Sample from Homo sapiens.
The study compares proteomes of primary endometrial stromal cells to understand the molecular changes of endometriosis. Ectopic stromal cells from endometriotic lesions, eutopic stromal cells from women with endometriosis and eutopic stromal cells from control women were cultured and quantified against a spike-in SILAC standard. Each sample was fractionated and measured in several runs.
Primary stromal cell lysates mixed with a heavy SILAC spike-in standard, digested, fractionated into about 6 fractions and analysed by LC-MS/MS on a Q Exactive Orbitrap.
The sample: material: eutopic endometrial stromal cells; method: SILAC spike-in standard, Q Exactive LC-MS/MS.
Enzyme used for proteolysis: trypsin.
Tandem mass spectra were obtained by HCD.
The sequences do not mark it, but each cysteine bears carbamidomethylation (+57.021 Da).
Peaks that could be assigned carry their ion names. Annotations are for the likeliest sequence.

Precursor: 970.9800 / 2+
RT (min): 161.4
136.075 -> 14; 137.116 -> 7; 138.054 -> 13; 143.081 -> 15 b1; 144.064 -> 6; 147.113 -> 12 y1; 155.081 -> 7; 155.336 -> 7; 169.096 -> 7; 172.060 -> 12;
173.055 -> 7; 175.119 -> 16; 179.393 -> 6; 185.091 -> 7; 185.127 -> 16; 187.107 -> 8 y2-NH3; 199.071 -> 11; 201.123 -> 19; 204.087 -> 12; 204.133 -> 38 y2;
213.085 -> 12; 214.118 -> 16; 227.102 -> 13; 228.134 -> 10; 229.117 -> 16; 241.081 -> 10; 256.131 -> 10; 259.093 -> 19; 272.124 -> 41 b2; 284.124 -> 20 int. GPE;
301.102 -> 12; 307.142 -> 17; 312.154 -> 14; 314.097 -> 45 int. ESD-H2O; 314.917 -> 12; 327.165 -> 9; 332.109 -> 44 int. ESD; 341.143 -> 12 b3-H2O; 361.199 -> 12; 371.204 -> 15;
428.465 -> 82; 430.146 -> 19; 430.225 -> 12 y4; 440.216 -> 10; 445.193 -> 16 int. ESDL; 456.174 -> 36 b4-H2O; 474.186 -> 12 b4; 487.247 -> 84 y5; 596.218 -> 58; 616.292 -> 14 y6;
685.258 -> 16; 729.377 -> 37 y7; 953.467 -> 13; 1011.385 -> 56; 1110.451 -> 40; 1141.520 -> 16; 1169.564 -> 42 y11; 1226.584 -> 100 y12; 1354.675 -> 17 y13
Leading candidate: [Carbamyl]-VESDLKGPEVDIEGPEGK
Confidence: 99%
Modified residues: carbamylation on the N-terminus
Formula: C82H133N21O33
Calculated monoisotopic mass: 1939.9375 Da
Protein: Neuroblast differentiation-associated protein AHNAK (AHNAK, Q09666)
Location: 4484-4501
Taxon: Homo sapiens
Precursor neutral mass: 1939.945 Da
Order not fixed by the main ion series: S3-D4, P8-D11, P15-E16